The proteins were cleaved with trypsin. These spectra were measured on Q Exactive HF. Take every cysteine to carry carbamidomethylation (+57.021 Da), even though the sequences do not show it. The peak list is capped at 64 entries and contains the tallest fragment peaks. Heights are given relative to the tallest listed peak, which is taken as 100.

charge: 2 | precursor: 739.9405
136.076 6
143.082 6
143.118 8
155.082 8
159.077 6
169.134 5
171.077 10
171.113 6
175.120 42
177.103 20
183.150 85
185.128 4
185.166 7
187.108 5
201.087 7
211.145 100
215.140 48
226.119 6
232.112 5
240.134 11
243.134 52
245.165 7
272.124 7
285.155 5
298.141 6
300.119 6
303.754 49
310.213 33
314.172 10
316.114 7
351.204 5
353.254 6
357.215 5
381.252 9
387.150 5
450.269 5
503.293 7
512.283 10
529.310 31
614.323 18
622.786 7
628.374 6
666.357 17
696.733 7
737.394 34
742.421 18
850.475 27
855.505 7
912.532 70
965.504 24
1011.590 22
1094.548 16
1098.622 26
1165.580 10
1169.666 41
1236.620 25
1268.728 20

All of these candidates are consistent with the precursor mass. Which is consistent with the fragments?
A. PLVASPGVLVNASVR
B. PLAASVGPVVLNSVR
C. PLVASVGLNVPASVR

C, that is, PLVASVGLNVPASVR. Series b and y, matched ions: 8 for A, 3 for B and 13 for C.

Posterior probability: 0.99
Explained peaks:
- 175.120: y1
- 529.310: y5
- 628.374: y6
- 742.421: y7
- 855.505: y8
- 912.532: y9
- 1011.590: y10
- 1098.622: y11
- 1169.666: y12
- 1268.728: y13
- 211.145: b2
- 310.213: b3
- 381.252: b4
- 512.283: y5-NH3
- 450.269: b5-H2O
- 183.150: a2
- 353.254: a4
- 143.118: int. VA-CO
- 159.077: int. AS
- 171.113: int. VA
- 187.108: int. SV
- 285.155: int. GLN
- 357.215: int. VASV